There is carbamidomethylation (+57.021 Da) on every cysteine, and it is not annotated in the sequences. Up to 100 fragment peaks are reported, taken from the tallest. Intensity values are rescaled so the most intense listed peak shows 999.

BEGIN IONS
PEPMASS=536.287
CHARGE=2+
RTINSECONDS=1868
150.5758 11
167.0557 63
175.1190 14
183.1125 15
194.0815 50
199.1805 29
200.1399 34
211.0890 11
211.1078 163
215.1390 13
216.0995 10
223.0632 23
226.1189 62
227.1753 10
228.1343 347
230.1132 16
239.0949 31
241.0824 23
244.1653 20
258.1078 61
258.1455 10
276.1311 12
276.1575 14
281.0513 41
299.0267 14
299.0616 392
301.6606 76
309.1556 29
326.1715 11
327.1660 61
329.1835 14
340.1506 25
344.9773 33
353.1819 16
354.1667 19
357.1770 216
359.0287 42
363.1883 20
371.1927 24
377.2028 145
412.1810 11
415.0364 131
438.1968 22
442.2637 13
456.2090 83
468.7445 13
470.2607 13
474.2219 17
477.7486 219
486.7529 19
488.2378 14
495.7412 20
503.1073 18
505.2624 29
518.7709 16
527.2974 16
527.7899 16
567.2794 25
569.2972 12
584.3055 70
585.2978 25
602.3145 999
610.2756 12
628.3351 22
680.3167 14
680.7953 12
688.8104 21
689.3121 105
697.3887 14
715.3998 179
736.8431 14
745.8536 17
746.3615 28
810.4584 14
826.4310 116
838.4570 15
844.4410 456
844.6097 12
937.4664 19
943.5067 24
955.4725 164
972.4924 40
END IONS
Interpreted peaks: a2 (200.1399); b2-NH3 (211.1078); int PQ (226.1189); b2 (228.1343); int QT (230.1132); int QE (258.1078); y2-H2O (258.1455); y2 (276.1575); y5++ (301.6606); int PQT-H2O (309.1556); int PQT (327.1660); a3 (329.1835); b3-NH3 (340.1506); int QEI-H2O (353.1819); b3 (357.1770); int QEI (371.1927); y3 (377.2028); a4 (442.2637); int PQTE (456.2090); b4 (470.2607); y8-H2O++ (477.7486); y8++ (486.7529); y4-NH3 (488.2378); y4 (505.2624); y5-H2O (584.3055); y5 (602.3145); y6-H2O (697.3887); y6 (715.3998); y7-H2O (826.4310); y7 (844.4410); y8-NH3 (955.4725); y8 (972.4924)
Peptide call: VQEIPQTEK
Confidence: almost certain, 99%
Molecular formula: C46H78N12O17 | Theoretical neutral mass: 1070.5608 Da | Explained intensity: 70% | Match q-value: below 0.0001 | From protein: GDP-mannose 4,6-dehydratase (rfbD, O67175) | Residues: 134-142 | Precursor neutral mass: 1070.559 Da

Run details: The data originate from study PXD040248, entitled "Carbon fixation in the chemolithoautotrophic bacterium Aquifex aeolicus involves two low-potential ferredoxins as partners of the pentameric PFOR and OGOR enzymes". Sampled organism(s): Aquifex aeolicus. Conditions of this sample: strain: VF5; material: cells; medium: SME mineral medium with H2/CO2 and thiosulfate; time: late exponential phase; extract: soluble fraction. Digestion protease: trypsin. Fragmentation was carried out by HCD, with Q Exactive as the instrument.